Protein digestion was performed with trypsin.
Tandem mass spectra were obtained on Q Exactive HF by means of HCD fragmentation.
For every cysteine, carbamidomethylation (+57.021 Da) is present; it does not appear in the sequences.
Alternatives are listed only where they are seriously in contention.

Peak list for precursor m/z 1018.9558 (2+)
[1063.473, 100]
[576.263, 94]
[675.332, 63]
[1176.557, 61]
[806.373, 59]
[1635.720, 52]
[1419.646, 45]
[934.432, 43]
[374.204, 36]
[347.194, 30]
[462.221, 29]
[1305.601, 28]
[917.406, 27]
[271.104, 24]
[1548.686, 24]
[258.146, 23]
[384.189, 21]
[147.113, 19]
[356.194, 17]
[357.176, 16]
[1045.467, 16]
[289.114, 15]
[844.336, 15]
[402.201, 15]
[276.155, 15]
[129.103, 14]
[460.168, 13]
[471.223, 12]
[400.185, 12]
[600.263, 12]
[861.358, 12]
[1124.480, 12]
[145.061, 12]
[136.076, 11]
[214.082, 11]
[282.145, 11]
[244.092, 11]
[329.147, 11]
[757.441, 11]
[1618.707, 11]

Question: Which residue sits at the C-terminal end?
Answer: Lysine, written K.

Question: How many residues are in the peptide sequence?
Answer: 19 residues.

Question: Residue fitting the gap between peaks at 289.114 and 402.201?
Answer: The separation is 113.087, consistent with leucine or isoleucine (L/I) at residue mass 113.084.

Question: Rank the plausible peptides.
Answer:
* GSSGLSENEIEQMVNDAEK, 99%

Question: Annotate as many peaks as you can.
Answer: 1063.473 [y9]; 576.263 [y5]; 675.332 [y6]; 1176.557 [y10]; 806.373 [y7]; 1635.720 [y14]; 1419.646 [y12]; 934.432 [y8]; 374.204 [a5]; 347.194 [y3]; 462.221 [y4]; 1305.601 [y11]; 917.406 [y8-NH3]; 271.104 [b4-H2O]; 1548.686 [y13]; 258.146 [y2-H2O]; 384.189 [b5-H2O]; 147.113 [y1]; 357.176 [int(NEI)]; 1045.467 [y9-H2O]; 289.114 [b4]; 844.336 [b9-NH3]; 402.201 [b5]; 276.155 [y2]; 129.103 [y1-H2O]; 460.168 [int(SENE)]; 471.223 [b6-H2O]; 400.185 [int(VNDA)]; 600.263 [b7-H2O]; 861.358 [b9]; 145.061 [b2]; 214.082 [b3-H2O]; 244.092 [int(EN)]; 329.147 [int(VND)]

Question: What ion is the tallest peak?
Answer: The peak at m/z 1063.473 is assigned to y9, which represents the last 9 residues (EQMVNDAEK), charge 1+.

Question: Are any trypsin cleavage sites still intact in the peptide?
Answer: None.